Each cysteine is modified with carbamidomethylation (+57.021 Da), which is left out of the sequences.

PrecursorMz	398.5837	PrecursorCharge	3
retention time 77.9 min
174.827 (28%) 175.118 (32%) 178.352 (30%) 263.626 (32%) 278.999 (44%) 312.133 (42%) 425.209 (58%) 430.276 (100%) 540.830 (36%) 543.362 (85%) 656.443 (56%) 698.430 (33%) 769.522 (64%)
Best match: LSSHLLLGVVR
Conf.: confident
Modifications: none | Chemical formula: C54H96N16O14 | Calculated mass: 1192.7292 Da | Precursor mass error: +0.1 ppm | Explained intensity: 67% | Backbone bonds with an ion: 6 of 10 | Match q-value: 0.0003 | Neutral mass: 1192.729 Da | Order not fixed by the main ion series: S2-H4, G8-V10
Assigned peaks: y4+ (430.28); y5+ (543.36); y7+ (769.52); b4+ (425.21); y6+ (656.44); y10++ (540.83); y1+ (175.12)

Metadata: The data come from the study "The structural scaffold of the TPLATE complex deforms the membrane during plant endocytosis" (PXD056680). The biological source of the sample is Arabidopsis thaliana. The proteins were cleaved with trypsin.